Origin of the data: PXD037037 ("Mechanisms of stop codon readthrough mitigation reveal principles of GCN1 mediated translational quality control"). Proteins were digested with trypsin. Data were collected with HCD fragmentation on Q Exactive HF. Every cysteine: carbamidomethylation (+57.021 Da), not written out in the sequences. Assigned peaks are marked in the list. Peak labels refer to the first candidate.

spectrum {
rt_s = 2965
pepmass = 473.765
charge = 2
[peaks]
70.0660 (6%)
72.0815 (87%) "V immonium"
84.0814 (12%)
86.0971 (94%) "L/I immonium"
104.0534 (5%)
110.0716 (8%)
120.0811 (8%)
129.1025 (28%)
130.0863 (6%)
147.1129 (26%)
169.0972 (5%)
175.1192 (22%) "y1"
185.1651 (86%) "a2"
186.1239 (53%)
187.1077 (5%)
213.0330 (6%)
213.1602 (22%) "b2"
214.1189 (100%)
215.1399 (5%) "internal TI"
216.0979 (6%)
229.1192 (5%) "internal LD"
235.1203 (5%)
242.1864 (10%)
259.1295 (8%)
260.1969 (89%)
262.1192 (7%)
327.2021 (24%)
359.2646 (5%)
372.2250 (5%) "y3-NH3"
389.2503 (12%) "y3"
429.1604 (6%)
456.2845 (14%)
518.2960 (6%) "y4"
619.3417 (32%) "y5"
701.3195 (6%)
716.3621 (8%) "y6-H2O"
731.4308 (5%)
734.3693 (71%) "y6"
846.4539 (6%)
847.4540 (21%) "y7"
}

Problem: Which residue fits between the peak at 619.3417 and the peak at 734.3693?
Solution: The residue matching the gap of 115.0276 is aspartate (D), residue mass 115.0269.

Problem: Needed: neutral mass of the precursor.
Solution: 945.515 Da, found by subtracting 1.00728 from the m/z and multiplying the difference by 2.

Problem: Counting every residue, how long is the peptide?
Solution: A total of 8 residues.

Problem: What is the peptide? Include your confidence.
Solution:
#1 VLDTETIR - 99%

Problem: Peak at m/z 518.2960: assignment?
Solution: You are looking at y4 at m/z 518.2960, which corresponds to the last 4 residues (ETIR), charge 1+.